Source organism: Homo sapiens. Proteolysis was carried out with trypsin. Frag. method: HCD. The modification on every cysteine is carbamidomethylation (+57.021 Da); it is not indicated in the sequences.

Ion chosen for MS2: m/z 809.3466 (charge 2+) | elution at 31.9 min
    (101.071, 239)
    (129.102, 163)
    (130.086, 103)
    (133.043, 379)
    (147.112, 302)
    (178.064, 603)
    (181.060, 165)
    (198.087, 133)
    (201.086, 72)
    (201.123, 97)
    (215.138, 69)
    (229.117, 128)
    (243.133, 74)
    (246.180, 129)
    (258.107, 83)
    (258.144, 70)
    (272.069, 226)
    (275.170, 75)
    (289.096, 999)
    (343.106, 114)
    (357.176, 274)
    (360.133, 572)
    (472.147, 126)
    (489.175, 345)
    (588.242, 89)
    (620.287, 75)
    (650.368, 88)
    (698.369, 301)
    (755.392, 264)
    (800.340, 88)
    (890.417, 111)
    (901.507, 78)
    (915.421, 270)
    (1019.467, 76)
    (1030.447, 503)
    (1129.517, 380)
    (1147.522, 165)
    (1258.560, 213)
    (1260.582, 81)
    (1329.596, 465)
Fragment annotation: [(147.11, "y1"), (246.18, "y2"), (698.37, "y6"), (755.39, "y7"), (915.42, "y8"), (1030.45, "y9"), (1129.52, "y10"), (1258.56, "y11"), (1329.60, "y12"), (289.10, "b2"), (360.13, "b3"), (489.18, "b4"), (588.24, "b5"), (129.10, "y1-H2O"), (130.09, "y1-NH3"), (272.07, "b2-NH3"), (343.11, "b3-NH3"), (472.15, "b4-NH3"), (133.04, "a1"), (800.34, "precursor-H2O++"), (201.09, "internal-AE"), (201.12, "internal-EV-CO"), (229.12, "internal-EV"), (101.07, "imm(Q)")]
Candidates, best first:
  CQAEVDCGPPEEVK, probability 0.99
PTMs: only the fixed ones
Precursor mass error: -1.5 ppm
Intensity explained: 75%
Protein match: Sushi, nidogen and EGF-like domain-containing protein 1 (SNED1, Q8TER0)
Protein positions: 692-705
Taxon: Homo sapiens